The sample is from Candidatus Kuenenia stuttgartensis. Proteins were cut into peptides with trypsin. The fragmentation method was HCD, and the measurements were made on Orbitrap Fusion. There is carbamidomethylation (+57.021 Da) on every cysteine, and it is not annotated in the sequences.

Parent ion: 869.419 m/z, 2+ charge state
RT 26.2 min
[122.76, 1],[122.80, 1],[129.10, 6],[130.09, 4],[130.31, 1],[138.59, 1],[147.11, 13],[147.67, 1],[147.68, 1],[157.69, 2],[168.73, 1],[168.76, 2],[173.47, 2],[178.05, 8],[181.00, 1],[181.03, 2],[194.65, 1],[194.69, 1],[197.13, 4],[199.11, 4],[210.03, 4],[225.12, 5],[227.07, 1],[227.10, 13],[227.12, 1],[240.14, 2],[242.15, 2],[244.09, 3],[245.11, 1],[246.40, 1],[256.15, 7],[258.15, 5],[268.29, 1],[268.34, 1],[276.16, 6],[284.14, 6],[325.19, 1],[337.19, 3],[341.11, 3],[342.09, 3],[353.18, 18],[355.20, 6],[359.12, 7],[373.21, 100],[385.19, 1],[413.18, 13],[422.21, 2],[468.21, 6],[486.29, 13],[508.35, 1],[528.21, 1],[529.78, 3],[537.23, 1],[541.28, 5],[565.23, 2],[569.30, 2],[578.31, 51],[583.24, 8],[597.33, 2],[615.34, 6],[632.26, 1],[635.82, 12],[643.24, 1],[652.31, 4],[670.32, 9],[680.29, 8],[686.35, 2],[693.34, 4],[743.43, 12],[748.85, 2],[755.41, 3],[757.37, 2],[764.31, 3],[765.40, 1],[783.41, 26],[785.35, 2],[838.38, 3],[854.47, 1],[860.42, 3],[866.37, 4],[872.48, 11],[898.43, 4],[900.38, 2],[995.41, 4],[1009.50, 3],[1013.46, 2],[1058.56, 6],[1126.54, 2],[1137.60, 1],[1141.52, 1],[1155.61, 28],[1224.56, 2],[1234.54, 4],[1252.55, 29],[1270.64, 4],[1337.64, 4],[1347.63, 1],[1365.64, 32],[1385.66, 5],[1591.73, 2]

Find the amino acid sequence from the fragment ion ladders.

The precursor at m/z 869.419 with charge 2+ has a neutral mass of 1736.823 Da.

y ladder (C-terminus first), start = water + proton (19.018):
y1 147.11: +128.09 = K
y2 276.16: +129.05 = E
y3 373.21: +97.05 = P
y4 486.29: +113.08 = L/I
y5 615.34: +129.05 = E
y6 743.43: +128.09 = K
y7 872.48: +129.05 = E
y8 1058.56: +186.08 = W
y9 1155.61: +97.05 = P
y10 1270.64: +115.03 = D
y11 1385.66: +115.02 = D
Step from the final y ion to the whole peptide (MH+): 352.17 = a gap that this step does not resolve

b series | from N-terminus | start H+ (1.007):
b? 225.12: +224.11 = a gap that this step does not resolve
b? 353.18: +128.06 = Q
b? 468.21: +115.03 = D
b? 583.24: +115.03 = D
b? 680.29: +97.05 = P
b? 866.37: +186.08 = W
b? 995.41: +129.04 = E
b? 1252.55: +257.14 = a gap (could be E + K, or R + T, in either order)
b? 1365.64: +113.09 = L/I
b? 1591.73: +226.09 = a gap (could be E + P, in either order)
Step from the final b ion to the whole peptide (MH+ - H2O): 128.09 = K

From these steps alone: [224.11]QDDPWEKELPEK. Any L could be I.

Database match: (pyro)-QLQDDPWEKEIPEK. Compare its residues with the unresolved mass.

(pyro)-QL accounts for the 224.11 gap (calc. 224.116).
The whole peptide comes to 1736.826 Da, against 1736.823 measured.

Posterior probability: 99%
Ion assignments: 147.11 y1 | 276.16 y2 | 373.21 y3 | 486.29 y4 | 615.34 y5 | 743.43 y6 | 872.48 y7 | 1058.56 y8 | 529.78 y8^2+ | 1155.61 y9 | 578.31 y9^2+ | 1270.64 y10 | 635.82 y10^2+ | 1385.66 y11 | 693.34 y11^2+ | 757.37 y12^2+ | 225.12 b2 | 353.18 b3 | 468.21 b4 | 583.24 b5 | 680.29 b6 | 866.37 b7 | 995.41 b8 | 1252.55 b10 | 1365.64 b11 | 1591.73 b13 | 129.10 y1-H2O | 130.09 y1-NH3 | 258.15 y2-H2O | 355.20 y3-H2O | 597.33 y5-H2O | 854.47 y7-H2O | 1137.60 y9-H2O | 569.30 y9-H2O^2+ | 748.85 y12-NH3^2+ | 565.23 b5-H2O | 1234.54 b10-H2O | 1347.63 b11-H2O | 197.13 a2 | 325.19 a3 | 838.38 a7 | 1224.56 a10 | 1337.64 a11 | 860.42 p-H2O^2+ | 199.11 internal PE-CO | 227.10 internal PE | 242.15 internal LQ | 244.09 internal QD | 256.15 internal PW-CO | 284.14 internal PW | 359.12 internal QDD | 413.18 internal PWE | 528.21 internal DPWE | 541.28 internal PWEK | 670.32 internal PWEKE | 783.41 internal PWEKEI